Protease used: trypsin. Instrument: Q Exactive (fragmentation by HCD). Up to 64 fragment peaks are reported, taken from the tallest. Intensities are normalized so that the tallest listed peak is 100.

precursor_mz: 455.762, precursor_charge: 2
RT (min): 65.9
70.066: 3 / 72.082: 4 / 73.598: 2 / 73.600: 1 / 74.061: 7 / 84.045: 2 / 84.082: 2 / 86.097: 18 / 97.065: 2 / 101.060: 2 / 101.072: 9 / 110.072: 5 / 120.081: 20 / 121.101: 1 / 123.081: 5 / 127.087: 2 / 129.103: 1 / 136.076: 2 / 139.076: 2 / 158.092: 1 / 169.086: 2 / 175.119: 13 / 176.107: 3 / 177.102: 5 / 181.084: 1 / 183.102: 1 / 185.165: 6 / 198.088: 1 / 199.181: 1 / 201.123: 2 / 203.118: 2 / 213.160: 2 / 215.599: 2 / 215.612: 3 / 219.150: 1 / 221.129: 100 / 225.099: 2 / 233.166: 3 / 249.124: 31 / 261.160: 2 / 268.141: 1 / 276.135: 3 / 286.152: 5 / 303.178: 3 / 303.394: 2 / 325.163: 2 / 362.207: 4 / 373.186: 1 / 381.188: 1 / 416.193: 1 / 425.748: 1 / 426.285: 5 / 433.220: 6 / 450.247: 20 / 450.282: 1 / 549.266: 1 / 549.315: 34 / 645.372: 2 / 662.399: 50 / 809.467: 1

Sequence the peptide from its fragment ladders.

Precursor (2+) at m/z 455.762: neutral mass 909.509 Da.

For the y series, read from the C-terminus and start from water plus a proton (19.018):
y1 175.119: +156.101 = R
y2 303.178: +128.059 = Q
y3 450.247: +147.069 = F
y4 549.315: +99.068 = V
y5 662.399: +113.084 = L/I
y6 809.467: +147.068 = F
How far from the last y ion to MH+? 101.05 = T

b ions: N-terminus first, starting mass one proton (1.007):
b2 249.124: +248.117 = tentatively F + T, order unknown
b3 362.207: +113.083 = L/I

Record: peptide TFLVFQR, matched; mass 909.507 Da, calculated. Caveat: nothing in these steps tells L from I.

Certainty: 99%
Annotated peaks: y1+ (175.119); y2+ (303.178); y3+ (450.247); y4+ (549.315); y5+ (662.399); y6+ (809.467); b2+ (249.124); b3+ (362.207); y1-NH3+ (158.092); y2-NH3+ (286.152); y3-NH3+ (433.220); y5-NH3+ (645.372); a1+ (74.061); a2+ (221.129); LV-CO internal (185.165); LV internal (213.160); FL-CO internal (233.166); FL internal (261.160); FQ internal (276.135); immonium V (72.082); immonium Q-NH3 (84.045); immonium L/I (86.097); immonium Q (101.072); immonium F (120.081)